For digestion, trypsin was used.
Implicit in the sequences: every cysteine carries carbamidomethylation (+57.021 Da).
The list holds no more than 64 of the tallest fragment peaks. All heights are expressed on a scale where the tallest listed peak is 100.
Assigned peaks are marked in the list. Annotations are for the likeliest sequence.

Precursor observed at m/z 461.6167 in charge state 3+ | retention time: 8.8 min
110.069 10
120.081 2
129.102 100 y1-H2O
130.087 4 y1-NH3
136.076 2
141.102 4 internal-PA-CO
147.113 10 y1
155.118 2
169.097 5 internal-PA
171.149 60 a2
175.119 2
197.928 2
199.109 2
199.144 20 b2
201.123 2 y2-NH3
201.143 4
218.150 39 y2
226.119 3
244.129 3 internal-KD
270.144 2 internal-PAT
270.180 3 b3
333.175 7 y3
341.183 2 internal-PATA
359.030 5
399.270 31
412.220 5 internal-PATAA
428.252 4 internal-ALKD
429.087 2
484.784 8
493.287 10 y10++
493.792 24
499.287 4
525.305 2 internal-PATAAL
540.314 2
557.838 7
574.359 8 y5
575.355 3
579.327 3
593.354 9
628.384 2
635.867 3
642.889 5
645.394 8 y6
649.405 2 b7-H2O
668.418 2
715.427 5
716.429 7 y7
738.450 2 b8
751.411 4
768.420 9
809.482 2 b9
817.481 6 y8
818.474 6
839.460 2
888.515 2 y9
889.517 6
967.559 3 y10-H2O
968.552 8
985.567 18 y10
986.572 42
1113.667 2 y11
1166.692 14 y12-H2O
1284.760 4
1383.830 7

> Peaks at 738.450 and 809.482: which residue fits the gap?
The two peaks differ by 71.032; this matches alanine (A), residue mass 71.037.

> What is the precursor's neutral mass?
With 1.00728 as the proton mass, (m/z − 1.00728) × 3 = 1381.828 Da.

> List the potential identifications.
VVAKPATAALKDAK
Confidence: very strong, 99%

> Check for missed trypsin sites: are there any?
1: after K11.

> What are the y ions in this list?
y1, y2, y3, y5, y6, y7, y8, y9, y10 and y11.

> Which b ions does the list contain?
b2, b3, b8 and b9.